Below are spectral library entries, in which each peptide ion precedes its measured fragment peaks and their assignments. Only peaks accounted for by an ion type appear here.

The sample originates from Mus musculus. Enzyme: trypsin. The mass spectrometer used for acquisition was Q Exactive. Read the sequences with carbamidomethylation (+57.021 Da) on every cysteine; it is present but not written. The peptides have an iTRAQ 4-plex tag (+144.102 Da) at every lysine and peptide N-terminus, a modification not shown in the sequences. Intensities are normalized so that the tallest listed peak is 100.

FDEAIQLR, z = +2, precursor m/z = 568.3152
[120.081,39] Imm-F
[145.108,71] whole tag
[158.092,19] y1-NH3
[175.119,84] y1
[271.177,17] y2-NH3
[288.203,13] y2
[292.178,15] b1
[316.114,16] internal-DEA
[399.235,13] y3-NH3
[407.205,40] b2
[416.261,17] y3
[529.346,16] y4
[536.248,31] b3
[600.384,53] y5
[607.285,82] b4
[720.370,30] b5
[729.426,92] y6
[844.453,100] y7
[848.428,16] b6
Confidence: very high, 99%

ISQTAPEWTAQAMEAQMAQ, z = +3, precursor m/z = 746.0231
[101.071,15] Imm-Q
[104.053,10] Imm-M
[130.050,45] y1-NH3
[145.109,25] whole tag
[147.076,58] y1
[155.081,7] internal-TA-H2O
[159.092,59] Imm-W
[173.092,10] internal-TA
[175.090,13] internal-AM-CO
[200.103,24] y2-H2O
[201.087,16] y2-NH3
[203.085,8] internal-AM
[218.113,41] y2
[227.103,27] internal-PE
[258.194,9] b1
[261.090,16] internal-ME
[271.140,6] internal-AQA
[301.150,8] internal-QTA
[311.135,9] internal-EAQ-H2O
[329.146,6] internal-EAQ
[331.143,11] y3-H2O
[332.127,21] y3-NH3
[349.153,11] y3
[413.182,10] internal-PEW
[460.185,8] y4-NH3
[473.285,19] b3
[531.224,8] y5-NH3
[556.321,31] b4-H2O
[574.332,29] b4
[627.358,42] b5-H2O
[645.370,100] b5
[713.327,8] internal-PEWTAQ
[871.464,52] b7
[1057.549,8] b8
Confidence: very high, 99%

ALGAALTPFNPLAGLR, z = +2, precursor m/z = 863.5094
[120.080,8] Imm-F
[145.108,27] whole tag
[158.092,7] y1-NH3
[171.113,4] internal-LG
[175.119,31] y1
[183.149,7] internal-PL-CO
[188.151,24] a1
[211.144,9] internal-PL
[212.103,5] internal-NP
[216.146,53] b1
[217.133,8] internal-PF-CO
[242.150,4] internal-LGA
[245.128,8] internal-PF
[282.181,7] internal-PLA
[301.234,8] a2
[325.186,5] internal-NPL
[329.230,25] b2
[339.203,6] internal-PLAG
[345.225,10] y3
[359.171,29] internal-PFN
[386.252,64] b3
[396.224,5] internal-NPLA
[399.234,6] y4-NH3
[416.260,9] y4
[429.294,29] a4
[452.287,6] internal-PLAGL
[456.225,7] internal-PFNP
[457.289,100] b4
[460.220,5] internal-TPFN
[500.330,5] a5
[528.326,92] b5
[609.370,10] y6-NH3
[626.398,24] y6
[641.412,15] b6
[723.419,9] y7-NH3
[724.444,7] b7-H2O
[740.441,5] y7
[742.458,7] b7
[887.509,5] y8
[967.536,5] y9-NH3
[984.562,74] y9
[1085.610,30] y10
[1198.693,24] y11
[1269.724,24] y12
[1340.773,8] y13
[1397.791,25] y14
[1510.872,11] y15
[1511.872,13] y15 13C
Confidence: very high, 99%

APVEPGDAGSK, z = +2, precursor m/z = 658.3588
[145.108,33] whole tag
[169.134,16] internal-PV-CO
[188.151,20] a1
[197.128,13] internal-PV
[216.146,28] b1
[291.215,40] y1
[326.170,19] internal-PVE
[378.248,16] y2
[384.273,5] a3
[388.207,6] y7++
[412.267,14] b3
[435.268,28] y3
[506.306,63] y4
[513.316,5] a4
[541.309,15] b4
[621.332,8] y5
[678.353,13] y6
[757.396,5] y7-H2O
[775.406,100] y7
[886.438,11] y8-H2O
[904.448,10] y8
[1003.515,4] y9
[1100.573,22] y10
Confidence: very high, 99%

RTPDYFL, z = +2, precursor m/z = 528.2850
[120.081,55] Imm-F
[132.102,7] y1
[136.076,8] Imm-Y
[145.108,1] whole tag
[213.087,2] internal-PD
[279.170,7] y2
[298.667,2] b4-H2O++
[301.211,1] b1
[307.672,100] b4++
[374.263,1] a2
[385.231,2] b2-NH3
[389.204,14] b5++
[402.259,2] b2
[462.739,2] b6++
[596.328,2] b4-H2O
[597.312,7] b4-NH3
[614.338,61] b4
[749.407,6] a5
[759.391,1] b5-H2O
[760.375,2] b5-NH3
[777.401,26] b5
[896.475,9] a6
[924.470,4] b6
Confidence: very high, 98%

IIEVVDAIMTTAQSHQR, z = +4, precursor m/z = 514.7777
[102.055,24] Imm-E
[104.053,11] Imm-M
[110.071,15] Imm-H
[145.108,26] whole tag
[175.119,24] y1
[258.193,28] b1
[300.155,11] internal-DAI
[303.178,16] y2
[371.278,19] b2
[414.211,13] y7++
[440.236,12] y3
[464.734,19] y8++
[500.320,100] b3
[527.268,35] y4
[530.254,14] y9++
[599.389,81] b4
[655.327,32] y5
[698.457,12] b5
[726.364,45] y6
[813.485,49] b6
[827.409,37] y7
[928.460,42] y8
[1059.499,22] y9
Confidence: very high, 99%